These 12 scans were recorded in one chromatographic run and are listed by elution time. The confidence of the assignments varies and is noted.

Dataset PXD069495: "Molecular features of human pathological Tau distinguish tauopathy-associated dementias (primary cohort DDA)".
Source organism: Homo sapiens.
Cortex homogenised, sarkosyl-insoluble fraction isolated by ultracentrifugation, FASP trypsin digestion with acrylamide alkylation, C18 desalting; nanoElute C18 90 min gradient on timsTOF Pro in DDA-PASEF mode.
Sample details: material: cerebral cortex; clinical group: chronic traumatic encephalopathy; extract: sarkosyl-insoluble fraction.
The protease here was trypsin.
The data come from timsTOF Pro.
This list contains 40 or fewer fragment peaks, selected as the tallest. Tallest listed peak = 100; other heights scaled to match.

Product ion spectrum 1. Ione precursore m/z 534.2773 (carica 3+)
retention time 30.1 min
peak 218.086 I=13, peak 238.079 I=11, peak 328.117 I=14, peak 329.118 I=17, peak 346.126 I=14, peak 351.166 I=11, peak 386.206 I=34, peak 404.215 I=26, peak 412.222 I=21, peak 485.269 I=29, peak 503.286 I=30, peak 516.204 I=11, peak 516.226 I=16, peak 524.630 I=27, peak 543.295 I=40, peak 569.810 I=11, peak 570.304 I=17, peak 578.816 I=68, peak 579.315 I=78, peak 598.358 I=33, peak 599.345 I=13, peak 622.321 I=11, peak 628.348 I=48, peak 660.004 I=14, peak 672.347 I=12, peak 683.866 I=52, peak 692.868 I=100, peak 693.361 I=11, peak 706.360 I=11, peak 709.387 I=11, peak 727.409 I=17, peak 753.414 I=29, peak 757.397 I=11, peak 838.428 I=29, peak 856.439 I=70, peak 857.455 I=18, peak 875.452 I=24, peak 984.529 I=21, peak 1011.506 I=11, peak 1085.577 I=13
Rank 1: SEEVATKEELVAD(-18.01)AK (confidence 0.70); or SEEVATKEE(-18.01)LVADAK (confidence 0.10)
Observed mass: 1599.810 Da
Fragment matches for the first candidate:
peak 218.086 I=13 = unknown, peak 238.079 I=11 = unknown, peak 328.117 I=14 = b3-H2O, peak 329.118 I=17 = unknown, peak 346.126 I=14 = b3, peak 351.166 I=11 = unknown, peak 386.206 I=34 = y4, peak 404.215 I=26 = unknown, peak 412.222 I=21 = unknown, peak 485.269 I=29 = y5, peak 503.286 I=30 = unknown, peak 516.204 I=11 = unknown, peak 516.226 I=16 = b5, peak 524.630 I=27 = unknown, peak 543.295 I=40 = y10(2+), peak 569.810 I=11 = y11-H2O(2+), peak 570.304 I=17 = y11-NH3(2+), peak 578.816 I=68 = y11(2+), peak 579.315 I=78 = y11(2+) 13C, peak 598.358 I=33 = y6, peak 599.345 I=13 = unknown, peak 622.321 I=11 = unknown, peak 628.348 I=48 = y12(2+), peak 660.004 I=14 = unknown, peak 672.347 I=12 = unknown, peak 683.866 I=52 = y13-H2O(2+), peak 692.868 I=100 = y13(2+), peak 693.361 I=11 = unknown, peak 706.360 I=11 = unknown, peak 709.387 I=11 = y7-H2O, peak 727.409 I=17 = y7, peak 753.414 I=29 = unknown, peak 757.397 I=11 = y14(2+), peak 838.428 I=29 = y8-H2O, peak 856.439 I=70 = y8, peak 857.455 I=18 = unknown, peak 875.452 I=24 = unknown, peak 984.529 I=21 = y9, peak 1011.506 I=11 = unknown, peak 1085.577 I=13 = y10

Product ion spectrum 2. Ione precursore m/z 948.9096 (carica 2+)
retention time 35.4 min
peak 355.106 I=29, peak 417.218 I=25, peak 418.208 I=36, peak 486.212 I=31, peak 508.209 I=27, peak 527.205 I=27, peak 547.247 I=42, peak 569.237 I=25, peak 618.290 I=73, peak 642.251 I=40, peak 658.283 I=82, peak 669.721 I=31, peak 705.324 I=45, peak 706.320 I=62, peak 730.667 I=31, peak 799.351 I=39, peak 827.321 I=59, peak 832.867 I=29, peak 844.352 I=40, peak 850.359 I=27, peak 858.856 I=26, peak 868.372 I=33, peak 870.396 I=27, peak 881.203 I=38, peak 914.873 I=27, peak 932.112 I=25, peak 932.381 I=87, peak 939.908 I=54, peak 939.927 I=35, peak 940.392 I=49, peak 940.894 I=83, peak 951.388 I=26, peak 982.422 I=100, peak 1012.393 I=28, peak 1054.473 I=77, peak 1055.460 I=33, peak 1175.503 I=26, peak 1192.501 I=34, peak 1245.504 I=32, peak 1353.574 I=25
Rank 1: QASEQNWANYSAEQN(+0.98)R (confidence 0.70); or QASEQNWANYSAEQ(+0.98)NR (confidence 0.25)
Observed mass: 1895.805 Da
Fragment matches for the first candidate:
peak 355.106 I=29 = unknown, peak 417.218 I=25 = unknown, peak 418.208 I=36 = y3, peak 486.212 I=31 = int. NWAN, peak 508.209 I=27 = unknown, peak 527.205 I=27 = b5-NH3, peak 547.247 I=42 = y4, peak 569.237 I=25 = unknown, peak 618.290 I=73 = y5, peak 642.251 I=40 = unknown, peak 658.283 I=82 = b6, peak 669.721 I=31 = unknown, peak 705.324 I=45 = y6, peak 706.320 I=62 = unknown, peak 730.667 I=31 = unknown, peak 799.351 I=39 = unknown, peak 827.321 I=59 = b7-NH3, peak 832.867 I=29 = unknown, peak 844.352 I=40 = b7, peak 850.359 I=27 = y7-H2O, peak 858.856 I=26 = unknown, peak 868.372 I=33 = y7, peak 870.396 I=27 = unknown, peak 881.203 I=38 = unknown, peak 914.873 I=27 = unknown, peak 932.112 I=25 = unknown, peak 932.381 I=87 = unknown, peak 939.908 I=54 = parent-H2O(2+), peak 939.927 I=35 = unknown, peak 940.392 I=49 = parent-NH3(2+), peak 940.894 I=83 = parent-NH3(2+) 13C, peak 951.388 I=26 = unknown, peak 982.422 I=100 = y8, peak 1012.393 I=28 = b9-NH3, peak 1054.473 I=77 = unknown, peak 1055.460 I=33 = unknown, peak 1175.503 I=26 = unknown, peak 1192.501 I=34 = b10, peak 1245.504 I=32 = unknown, peak 1353.574 I=25 = y11

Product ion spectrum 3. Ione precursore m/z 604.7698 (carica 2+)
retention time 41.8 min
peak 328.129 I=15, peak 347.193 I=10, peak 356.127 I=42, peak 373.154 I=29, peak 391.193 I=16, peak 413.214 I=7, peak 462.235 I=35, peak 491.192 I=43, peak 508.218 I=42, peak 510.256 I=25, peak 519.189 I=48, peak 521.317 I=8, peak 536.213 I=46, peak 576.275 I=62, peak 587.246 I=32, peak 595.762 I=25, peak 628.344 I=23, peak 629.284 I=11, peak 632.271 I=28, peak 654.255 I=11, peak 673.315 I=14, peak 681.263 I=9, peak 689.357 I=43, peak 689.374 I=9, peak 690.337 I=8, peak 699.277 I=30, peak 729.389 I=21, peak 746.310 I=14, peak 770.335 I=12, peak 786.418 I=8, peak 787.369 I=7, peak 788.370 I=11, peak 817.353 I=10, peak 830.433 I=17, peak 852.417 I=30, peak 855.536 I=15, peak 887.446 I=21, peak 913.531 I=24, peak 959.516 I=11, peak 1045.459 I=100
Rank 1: YQ(-17.03)FNYYEAK (confidence 0.35); or YQFN(-17.03)YYEAK (confidence 0.35)
Observed mass: 1207.525 Da
Fragment matches for the first candidate:
peak 328.129 I=15 = unknown, peak 347.193 I=10 = y3, peak 356.127 I=42 = unknown, peak 373.154 I=29 = unknown, peak 391.193 I=16 = unknown, peak 413.214 I=7 = unknown, peak 462.235 I=35 = unknown, peak 491.192 I=43 = unknown, peak 508.218 I=42 = a4, peak 510.256 I=25 = y4, peak 519.189 I=48 = b4-NH3, peak 521.317 I=8 = unknown, peak 536.213 I=46 = b4, peak 576.275 I=62 = unknown, peak 587.246 I=32 = unknown, peak 595.762 I=25 = parent-H2O(2+), peak 628.344 I=23 = unknown, peak 629.284 I=11 = unknown, peak 632.271 I=28 = unknown, peak 654.255 I=11 = unknown, peak 673.315 I=14 = y5, peak 681.263 I=9 = b5-H2O, peak 689.357 I=43 = unknown, peak 689.374 I=9 = unknown, peak 690.337 I=8 = unknown, peak 699.277 I=30 = b5, peak 729.389 I=21 = unknown, peak 746.310 I=14 = unknown, peak 770.335 I=12 = y6-NH3, peak 786.418 I=8 = unknown, peak 787.369 I=7 = y6, peak 788.370 I=11 = unknown, peak 817.353 I=10 = unknown, peak 830.433 I=17 = unknown, peak 852.417 I=30 = unknown, peak 855.536 I=15 = unknown, peak 887.446 I=21 = unknown, peak 913.531 I=24 = unknown, peak 959.516 I=11 = unknown, peak 1045.459 I=100 = y8

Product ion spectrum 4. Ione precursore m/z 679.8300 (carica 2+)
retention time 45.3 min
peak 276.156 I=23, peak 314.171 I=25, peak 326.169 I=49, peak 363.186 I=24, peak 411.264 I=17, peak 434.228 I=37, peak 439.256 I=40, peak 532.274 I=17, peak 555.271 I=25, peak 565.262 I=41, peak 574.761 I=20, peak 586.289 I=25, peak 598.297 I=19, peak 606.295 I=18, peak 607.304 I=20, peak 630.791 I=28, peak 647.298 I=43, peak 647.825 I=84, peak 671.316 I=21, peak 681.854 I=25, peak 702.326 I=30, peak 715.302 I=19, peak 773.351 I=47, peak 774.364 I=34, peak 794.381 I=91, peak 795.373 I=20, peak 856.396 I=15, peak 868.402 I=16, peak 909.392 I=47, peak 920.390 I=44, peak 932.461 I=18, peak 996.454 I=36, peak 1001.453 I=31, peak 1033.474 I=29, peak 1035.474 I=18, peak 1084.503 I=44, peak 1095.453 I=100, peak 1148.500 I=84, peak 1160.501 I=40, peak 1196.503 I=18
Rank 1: unidentified
Observed mass: 1357.645 Da

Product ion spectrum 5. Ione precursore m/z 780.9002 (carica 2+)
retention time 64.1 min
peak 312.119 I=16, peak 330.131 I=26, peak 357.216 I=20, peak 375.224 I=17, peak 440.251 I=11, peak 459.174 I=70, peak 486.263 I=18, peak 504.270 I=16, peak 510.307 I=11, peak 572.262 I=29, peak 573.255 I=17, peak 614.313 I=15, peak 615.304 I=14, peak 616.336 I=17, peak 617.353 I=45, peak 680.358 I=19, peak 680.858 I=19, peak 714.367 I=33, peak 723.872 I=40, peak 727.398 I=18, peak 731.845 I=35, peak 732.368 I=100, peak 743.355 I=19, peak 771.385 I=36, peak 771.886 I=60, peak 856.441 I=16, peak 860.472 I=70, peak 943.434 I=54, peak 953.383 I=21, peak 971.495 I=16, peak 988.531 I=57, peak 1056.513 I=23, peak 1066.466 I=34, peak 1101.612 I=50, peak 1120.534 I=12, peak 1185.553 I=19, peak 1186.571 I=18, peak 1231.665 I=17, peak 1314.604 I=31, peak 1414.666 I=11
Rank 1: (+43.01)-ASEELQKDLEEVK (confidence 0.75)
Observed mass: 1559.786 Da
Fragment matches:
peak 312.119 I=16 = unknown, peak 330.131 I=26 = unknown, peak 357.216 I=20 = y3-H2O, peak 375.224 I=17 = y3, peak 440.251 I=11 = unknown, peak 459.174 I=70 = unknown, peak 486.263 I=18 = y4-H2O, peak 504.270 I=16 = y4, peak 510.307 I=11 = unknown, peak 572.262 I=29 = unknown, peak 573.255 I=17 = b5, peak 614.313 I=15 = unknown, peak 615.304 I=14 = unknown, peak 616.336 I=17 = unknown, peak 617.353 I=45 = y5, peak 680.358 I=19 = y11(2+), peak 680.858 I=19 = y11(2+) 13C, peak 714.367 I=33 = y6-H2O, peak 723.872 I=40 = y12(2+), peak 727.398 I=18 = unknown, peak 731.845 I=35 = unknown, peak 732.368 I=100 = y6, peak 743.355 I=19 = unknown, peak 771.385 I=36 = unknown, peak 771.886 I=60 = parent-H2O(2+), peak 856.441 I=16 = unknown, peak 860.472 I=70 = y7, peak 943.434 I=54 = unknown, peak 953.383 I=21 = unknown, peak 971.495 I=16 = y8-NH3, peak 988.531 I=57 = y8, peak 1056.513 I=23 = unknown, peak 1066.466 I=34 = unknown, peak 1101.612 I=50 = y9, peak 1120.534 I=12 = unknown, peak 1185.553 I=19 = unknown, peak 1186.571 I=18 = b10, peak 1231.665 I=17 = unknown, peak 1314.604 I=31 = unknown, peak 1414.666 I=11 = b12

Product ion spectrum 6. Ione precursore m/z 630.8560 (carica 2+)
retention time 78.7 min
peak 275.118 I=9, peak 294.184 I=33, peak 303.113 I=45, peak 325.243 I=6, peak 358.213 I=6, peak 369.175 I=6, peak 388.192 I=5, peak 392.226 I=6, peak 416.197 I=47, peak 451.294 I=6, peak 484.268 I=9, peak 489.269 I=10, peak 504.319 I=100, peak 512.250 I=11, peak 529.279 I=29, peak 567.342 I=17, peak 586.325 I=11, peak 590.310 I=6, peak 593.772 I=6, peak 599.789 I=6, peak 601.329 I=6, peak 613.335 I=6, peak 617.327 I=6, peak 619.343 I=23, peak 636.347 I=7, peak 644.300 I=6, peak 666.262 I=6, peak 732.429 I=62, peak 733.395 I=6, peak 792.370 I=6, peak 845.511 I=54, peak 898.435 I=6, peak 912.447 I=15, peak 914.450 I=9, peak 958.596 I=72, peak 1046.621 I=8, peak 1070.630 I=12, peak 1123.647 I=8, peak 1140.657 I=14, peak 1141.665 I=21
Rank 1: C(+71.04)QLILDPIFK (confidence 0.99)
PTMs: propionamide on C1
Elemental formula: C59H97N13O15S
Error: +2.1 ppm
Cleavages seen: 6 of 9
Observed mass: 1259.697 Da
Termini: one end was not made by the enzyme
Stretches of unproven order: C1-Q2, P7-I8, F9-K10
Fragment matches:
peak 275.118 I=9 = a2, peak 294.184 I=33 = y2, peak 303.113 I=45 = b2, peak 325.243 I=6 = unknown, peak 358.213 I=6 = int. PIF, peak 369.175 I=6 = unknown, peak 388.192 I=5 = unknown, peak 392.226 I=6 = unknown, peak 416.197 I=47 = b3, peak 451.294 I=6 = unknown, peak 484.268 I=9 = unknown, peak 489.269 I=10 = unknown, peak 504.319 I=100 = y4, peak 512.250 I=11 = b4-NH3, peak 529.279 I=29 = b4, peak 567.342 I=17 = unknown, peak 586.325 I=11 = unknown, peak 590.310 I=6 = unknown, peak 593.772 I=6 = unknown, peak 599.789 I=6 = unknown, peak 601.329 I=6 = y5-H2O, peak 613.335 I=6 = unknown, peak 617.327 I=6 = unknown, peak 619.343 I=23 = y5, peak 636.347 I=7 = unknown, peak 644.300 I=6 = unknown, peak 666.262 I=6 = unknown, peak 732.429 I=62 = y6, peak 733.395 I=6 = unknown, peak 792.370 I=6 = unknown, peak 845.511 I=54 = y7, peak 898.435 I=6 = unknown, peak 912.447 I=15 = unknown, peak 914.450 I=9 = unknown, peak 958.596 I=72 = y8, peak 1046.621 I=8 = unknown, peak 1070.630 I=12 = unknown, peak 1123.647 I=8 = unknown, peak 1140.657 I=14 = unknown, peak 1141.665 I=21 = unknown

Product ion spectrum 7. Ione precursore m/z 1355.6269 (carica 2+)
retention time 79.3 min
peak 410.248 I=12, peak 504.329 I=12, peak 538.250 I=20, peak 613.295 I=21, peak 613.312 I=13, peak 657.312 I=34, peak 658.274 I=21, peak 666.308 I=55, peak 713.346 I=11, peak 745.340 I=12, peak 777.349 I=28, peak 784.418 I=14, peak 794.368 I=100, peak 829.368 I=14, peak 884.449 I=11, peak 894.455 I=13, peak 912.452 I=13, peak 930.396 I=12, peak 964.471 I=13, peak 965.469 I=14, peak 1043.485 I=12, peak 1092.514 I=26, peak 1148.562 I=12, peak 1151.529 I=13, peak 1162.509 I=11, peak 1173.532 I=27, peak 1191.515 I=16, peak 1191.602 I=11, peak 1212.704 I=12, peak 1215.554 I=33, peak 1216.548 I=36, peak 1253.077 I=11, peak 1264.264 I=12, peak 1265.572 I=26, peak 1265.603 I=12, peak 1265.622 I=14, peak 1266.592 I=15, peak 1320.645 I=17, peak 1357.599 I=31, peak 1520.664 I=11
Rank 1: VAEDLESEGLM(+15.99)AEEVQAVQQQEVY (confidence 0.90)
PTMs: oxidation on M11
Elemental formula: C114H180N28O46S
Error: +2.4 ppm
Cleavages seen: 10 of 23
Observed mass: 2709.239 Da
Termini: one end was not made by the enzyme
Stretches of unproven order: V1-E6, S7-G9, M11-E13, A17-V18, Q21-Y24
Fragment matches:
peak 410.248 I=12 = unknown, peak 504.329 I=12 = unknown, peak 538.250 I=20 = y4, peak 613.295 I=21 = unknown, peak 613.312 I=13 = unknown, peak 657.312 I=34 = b6, peak 658.274 I=21 = unknown, peak 666.308 I=55 = y5, peak 713.346 I=11 = unknown, peak 745.340 I=12 = unknown, peak 777.349 I=28 = y6-NH3, peak 784.418 I=14 = unknown, peak 794.368 I=100 = y6, peak 829.368 I=14 = unknown, peak 884.449 I=11 = unknown, peak 894.455 I=13 = unknown, peak 912.452 I=13 = unknown, peak 930.396 I=12 = b9, peak 964.471 I=13 = y8, peak 965.469 I=14 = y8 13C, peak 1043.485 I=12 = b10, peak 1092.514 I=26 = y9, peak 1148.562 I=12 = unknown, peak 1151.529 I=13 = unknown, peak 1162.509 I=11 = unknown, peak 1173.532 I=27 = unknown, peak 1191.515 I=16 = unknown, peak 1191.602 I=11 = y10, peak 1212.704 I=12 = unknown, peak 1215.554 I=33 = unknown, peak 1216.548 I=36 = unknown, peak 1253.077 I=11 = unknown, peak 1264.264 I=12 = unknown, peak 1265.572 I=26 = unknown, peak 1265.603 I=12 = unknown, peak 1265.622 I=14 = unknown, peak 1266.592 I=15 = unknown, peak 1320.645 I=17 = y11, peak 1357.599 I=31 = unknown, peak 1520.664 I=11 = unknown

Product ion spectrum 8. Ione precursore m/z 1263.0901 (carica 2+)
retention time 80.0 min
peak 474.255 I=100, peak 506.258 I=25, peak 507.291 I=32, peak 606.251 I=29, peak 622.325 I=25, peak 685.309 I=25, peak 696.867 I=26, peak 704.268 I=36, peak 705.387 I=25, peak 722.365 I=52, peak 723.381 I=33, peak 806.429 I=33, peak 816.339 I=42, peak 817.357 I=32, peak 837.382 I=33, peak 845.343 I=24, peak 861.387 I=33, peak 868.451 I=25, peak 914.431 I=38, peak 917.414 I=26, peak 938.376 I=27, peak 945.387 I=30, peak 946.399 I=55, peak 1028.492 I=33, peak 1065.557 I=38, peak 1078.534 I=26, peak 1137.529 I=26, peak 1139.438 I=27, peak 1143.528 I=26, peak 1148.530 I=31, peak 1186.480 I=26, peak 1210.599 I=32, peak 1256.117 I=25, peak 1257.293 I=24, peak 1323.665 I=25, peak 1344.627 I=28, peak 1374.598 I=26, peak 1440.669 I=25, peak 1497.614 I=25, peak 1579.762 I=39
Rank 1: no reliable match
Observed mass: 2524.166 Da

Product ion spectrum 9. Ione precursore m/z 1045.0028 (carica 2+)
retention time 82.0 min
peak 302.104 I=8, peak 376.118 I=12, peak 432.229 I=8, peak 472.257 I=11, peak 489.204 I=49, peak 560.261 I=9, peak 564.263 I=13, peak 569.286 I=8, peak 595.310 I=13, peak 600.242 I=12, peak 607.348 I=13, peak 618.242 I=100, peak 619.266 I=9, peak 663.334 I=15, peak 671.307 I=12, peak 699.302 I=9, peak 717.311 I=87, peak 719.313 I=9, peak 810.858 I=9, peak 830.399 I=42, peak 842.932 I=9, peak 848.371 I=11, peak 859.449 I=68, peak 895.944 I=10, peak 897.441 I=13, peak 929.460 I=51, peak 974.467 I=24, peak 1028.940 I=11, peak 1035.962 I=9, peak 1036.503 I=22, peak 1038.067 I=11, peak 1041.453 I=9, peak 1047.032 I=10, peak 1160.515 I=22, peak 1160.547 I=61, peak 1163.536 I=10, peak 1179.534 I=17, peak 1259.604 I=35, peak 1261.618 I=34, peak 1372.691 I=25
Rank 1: (+27.99)-SMEIEVLVDADPVVDSSQK (confidence 0.90)
PTMs: formylation on the N-terminus
Elemental formula: C88H145N21O35S
Error: -1.1 ppm
Cleavages seen: 10 of 18
Observed mass: 2087.991 Da
Stretches of unproven order: S1-E3, D9-A10, P12-V13, D15-K19
Fragment matches:
peak 302.104 I=8 = unknown, peak 376.118 I=12 = b3, peak 432.229 I=8 = unknown, peak 472.257 I=11 = unknown, peak 489.204 I=49 = b4, peak 560.261 I=9 = unknown, peak 564.263 I=13 = y5, peak 569.286 I=8 = unknown, peak 595.310 I=13 = unknown, peak 600.242 I=12 = b5-H2O, peak 607.348 I=13 = unknown, peak 618.242 I=100 = b5, peak 619.266 I=9 = unknown, peak 663.334 I=15 = y6, peak 671.307 I=12 = unknown, peak 699.302 I=9 = b6-H2O, peak 717.311 I=87 = b6, peak 719.313 I=9 = unknown, peak 810.858 I=9 = unknown, peak 830.399 I=42 = b7, peak 842.932 I=9 = unknown, peak 848.371 I=11 = unknown, peak 859.449 I=68 = y8, peak 895.944 I=10 = unknown, peak 897.441 I=13 = unknown, peak 929.460 I=51 = b8, peak 974.467 I=24 = y9, peak 1028.940 I=11 = unknown, peak 1035.962 I=9 = unknown, peak 1036.503 I=22 = parent-NH3(2+), peak 1038.067 I=11 = unknown, peak 1041.453 I=9 = unknown, peak 1047.032 I=10 = unknown, peak 1160.515 I=22 = unknown, peak 1160.547 I=61 = y11, peak 1163.536 I=10 = unknown, peak 1179.534 I=17 = unknown, peak 1259.604 I=35 = y12, peak 1261.618 I=34 = unknown, peak 1372.691 I=25 = y13

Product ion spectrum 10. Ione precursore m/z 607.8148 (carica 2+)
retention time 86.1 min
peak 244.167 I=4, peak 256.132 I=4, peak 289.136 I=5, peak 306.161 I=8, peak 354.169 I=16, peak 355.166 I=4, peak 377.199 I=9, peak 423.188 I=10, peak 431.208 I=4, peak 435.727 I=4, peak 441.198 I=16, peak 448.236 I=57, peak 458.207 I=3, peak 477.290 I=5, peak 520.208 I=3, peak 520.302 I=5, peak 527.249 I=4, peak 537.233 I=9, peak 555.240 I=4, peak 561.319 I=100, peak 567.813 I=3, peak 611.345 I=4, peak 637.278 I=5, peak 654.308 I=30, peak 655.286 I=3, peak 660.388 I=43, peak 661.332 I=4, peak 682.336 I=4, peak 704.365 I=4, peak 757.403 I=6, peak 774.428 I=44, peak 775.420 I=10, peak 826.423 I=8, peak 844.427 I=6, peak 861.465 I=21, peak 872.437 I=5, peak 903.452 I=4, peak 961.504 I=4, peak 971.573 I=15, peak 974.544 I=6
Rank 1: (-18.01)-EELSNVLAAMR (confidence 0.75)
Observed mass: 1213.615 Da
Fragment matches:
peak 244.167 I=4 = unknown, peak 256.132 I=4 = unknown, peak 289.136 I=5 = y2-NH3, peak 306.161 I=8 = y2, peak 354.169 I=16 = b3, peak 355.166 I=4 = unknown, peak 377.199 I=9 = y3, peak 423.188 I=10 = b4-H2O, peak 431.208 I=4 = y4-NH3, peak 435.727 I=4 = unknown, peak 441.198 I=16 = b4, peak 448.236 I=57 = y4, peak 458.207 I=3 = unknown, peak 477.290 I=5 = unknown, peak 520.208 I=3 = unknown, peak 520.302 I=5 = unknown, peak 527.249 I=4 = a5, peak 537.233 I=9 = b5-H2O, peak 555.240 I=4 = b5, peak 561.319 I=100 = y5, peak 567.813 I=3 = unknown, peak 611.345 I=4 = unknown, peak 637.278 I=5 = b6-NH3, peak 654.308 I=30 = b6, peak 655.286 I=3 = unknown, peak 660.388 I=43 = y6, peak 661.332 I=4 = unknown, peak 682.336 I=4 = unknown, peak 704.365 I=4 = unknown, peak 757.403 I=6 = y7-NH3, peak 774.428 I=44 = y7, peak 775.420 I=10 = unknown, peak 826.423 I=8 = unknown, peak 844.427 I=6 = y8-NH3, peak 861.465 I=21 = y8, peak 872.437 I=5 = unknown, peak 903.452 I=4 = unknown, peak 961.504 I=4 = unknown, peak 971.573 I=15 = unknown, peak 974.544 I=6 = y9

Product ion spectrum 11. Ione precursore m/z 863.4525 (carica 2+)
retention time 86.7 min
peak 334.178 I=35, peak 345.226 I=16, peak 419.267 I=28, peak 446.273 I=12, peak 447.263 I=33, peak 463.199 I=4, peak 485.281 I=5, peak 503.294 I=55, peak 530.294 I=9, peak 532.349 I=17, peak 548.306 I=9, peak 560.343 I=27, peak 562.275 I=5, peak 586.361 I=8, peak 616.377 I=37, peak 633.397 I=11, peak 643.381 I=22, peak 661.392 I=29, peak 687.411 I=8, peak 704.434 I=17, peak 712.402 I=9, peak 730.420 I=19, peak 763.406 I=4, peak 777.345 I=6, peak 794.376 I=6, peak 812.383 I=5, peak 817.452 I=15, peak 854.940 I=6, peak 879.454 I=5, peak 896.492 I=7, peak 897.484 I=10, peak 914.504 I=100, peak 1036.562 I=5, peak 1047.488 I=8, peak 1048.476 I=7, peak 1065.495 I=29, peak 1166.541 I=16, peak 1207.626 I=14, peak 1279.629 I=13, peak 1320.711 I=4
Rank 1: LGYILTC(+47.98)PSNLGTGLR (confidence 0.90)
PTMs: trioxidation on C7
Elemental formula: C74H124N20O25S
Error: +7.9 ppm
Cleavages seen: 11 of 15
Observed mass: 1724.890 Da
Stretches of unproven order: L1-Y3, G14-R16
Fragment matches:
peak 334.178 I=35 = b3, peak 345.226 I=16 = y3, peak 419.267 I=28 = a4, peak 446.273 I=12 = y4, peak 447.263 I=33 = b4, peak 463.199 I=4 = unknown, peak 485.281 I=5 = y5-H2O, peak 503.294 I=55 = y5, peak 530.294 I=9 = unknown, peak 532.349 I=17 = a5, peak 548.306 I=9 = unknown, peak 560.343 I=27 = b5, peak 562.275 I=5 = unknown, peak 586.361 I=8 = unknown, peak 616.377 I=37 = y6, peak 633.397 I=11 = a6, peak 643.381 I=22 = b6-H2O, peak 661.392 I=29 = b6, peak 687.411 I=8 = unknown, peak 704.434 I=17 = unknown, peak 712.402 I=9 = y7-H2O, peak 730.420 I=19 = y7, peak 763.406 I=4 = unknown, peak 777.345 I=6 = unknown, peak 794.376 I=6 = b7-H2O, peak 812.383 I=5 = b7, peak 817.452 I=15 = y8, peak 854.940 I=6 = parent-NH3(2+), peak 879.454 I=5 = unknown, peak 896.492 I=7 = y9-H2O, peak 897.484 I=10 = y9-NH3, peak 914.504 I=100 = y9, peak 1036.562 I=5 = unknown, peak 1047.488 I=8 = y10-H2O, peak 1048.476 I=7 = y10-NH3, peak 1065.495 I=29 = y10, peak 1166.541 I=16 = y11, peak 1207.626 I=14 = unknown, peak 1279.629 I=13 = y12, peak 1320.711 I=4 = unknown

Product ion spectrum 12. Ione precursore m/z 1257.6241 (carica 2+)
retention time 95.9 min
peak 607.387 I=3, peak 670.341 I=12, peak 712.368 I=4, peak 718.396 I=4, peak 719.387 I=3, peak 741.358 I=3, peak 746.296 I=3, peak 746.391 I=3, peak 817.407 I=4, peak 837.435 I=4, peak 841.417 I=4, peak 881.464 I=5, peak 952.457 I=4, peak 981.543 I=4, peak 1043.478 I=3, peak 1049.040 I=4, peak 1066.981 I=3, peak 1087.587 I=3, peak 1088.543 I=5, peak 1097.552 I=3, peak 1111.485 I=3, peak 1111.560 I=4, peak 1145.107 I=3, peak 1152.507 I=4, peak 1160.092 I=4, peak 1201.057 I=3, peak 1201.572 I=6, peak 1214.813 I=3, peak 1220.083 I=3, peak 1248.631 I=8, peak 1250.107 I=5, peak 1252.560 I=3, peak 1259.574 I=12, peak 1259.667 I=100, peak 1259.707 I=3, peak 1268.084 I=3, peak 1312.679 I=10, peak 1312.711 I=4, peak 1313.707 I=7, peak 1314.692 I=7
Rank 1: IPLQMEELSTAVYSNDDLFISK with an M+1 precursor (confidence 0.30); or IPLQMEELSTAVYSN(+0.98)DDLFISK (confidence 0.25)
Observed mass: 2513.234 Da (M+1 peak)
Fragment matches for the first candidate:
peak 607.387 I=3 = y5, peak 670.341 I=12 = unknown, peak 712.368 I=4 = b6, peak 718.396 I=4 = unknown, peak 719.387 I=3 = unknown, peak 741.358 I=3 = unknown, peak 746.296 I=3 = unknown, peak 746.391 I=3 = unknown, peak 817.407 I=4 = unknown, peak 837.435 I=4 = y7, peak 841.417 I=4 = b7, peak 881.464 I=5 = unknown, peak 952.457 I=4 = unknown, peak 981.543 I=4 = unknown, peak 1043.478 I=3 = unknown, peak 1049.040 I=4 = unknown, peak 1066.981 I=3 = unknown, peak 1087.587 I=3 = unknown, peak 1088.543 I=5 = unknown, peak 1097.552 I=3 = unknown, peak 1111.485 I=3 = unknown, peak 1111.560 I=4 = unknown, peak 1145.107 I=3 = unknown, peak 1152.507 I=4 = unknown, peak 1160.092 I=4 = unknown, peak 1201.057 I=3 = unknown, peak 1201.572 I=6 = y10, peak 1214.813 I=3 = unknown, peak 1220.083 I=3 = unknown, peak 1248.631 I=8 = unknown, peak 1250.107 I=5 = unknown, peak 1252.560 I=3 = unknown, peak 1259.574 I=12 = unknown, peak 1259.667 I=100 = unknown, peak 1259.707 I=3 = unknown, peak 1268.084 I=3 = unknown, peak 1312.679 I=10 = b12, peak 1312.711 I=4 = unknown, peak 1313.707 I=7 = unknown, peak 1314.692 I=7 = unknown